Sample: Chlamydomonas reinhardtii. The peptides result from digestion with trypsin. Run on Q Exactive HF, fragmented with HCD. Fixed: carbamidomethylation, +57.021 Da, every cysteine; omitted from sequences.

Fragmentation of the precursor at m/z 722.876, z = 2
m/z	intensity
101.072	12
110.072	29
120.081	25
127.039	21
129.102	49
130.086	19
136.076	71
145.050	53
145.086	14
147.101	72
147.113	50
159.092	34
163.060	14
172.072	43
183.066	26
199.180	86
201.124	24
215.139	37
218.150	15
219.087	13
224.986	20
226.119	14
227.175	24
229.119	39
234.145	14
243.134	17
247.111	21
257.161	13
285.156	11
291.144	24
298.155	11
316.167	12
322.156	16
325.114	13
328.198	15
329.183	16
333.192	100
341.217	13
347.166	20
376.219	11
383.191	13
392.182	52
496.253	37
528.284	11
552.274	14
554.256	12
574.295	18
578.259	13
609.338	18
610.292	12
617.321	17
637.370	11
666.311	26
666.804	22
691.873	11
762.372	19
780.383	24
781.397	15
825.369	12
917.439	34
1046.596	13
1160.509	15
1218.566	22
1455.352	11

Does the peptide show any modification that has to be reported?
No, none to report.

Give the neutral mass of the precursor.
1443.737 Da, from (m/z − 1.00728) × 2.

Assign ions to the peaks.
147.11,y(1)
218.15,y(2)
617.32,y(6)
780.38,y(7)
917.44,y(8)
552.27,y(10)++
1218.57,y(11)
227.18,b(2)
129.10,y(1)-H2O
130.09,y(1)-NH3
201.12,y(2)-NH3
328.20,y(3)-H2O
329.18,y(3)-NH3
762.37,y(7)-H2O
199.18,a(2)
101.07,imm Q
110.07,imm H
136.08,imm Y

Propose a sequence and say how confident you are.
IIDSVHYGVDQAK [high]

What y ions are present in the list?
y1, y2, y6, y7, y8, y10 and y11.

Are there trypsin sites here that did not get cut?
None were missed.

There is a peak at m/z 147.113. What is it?
m/z 147.113 = y(1); the last residue (K), charge 1+.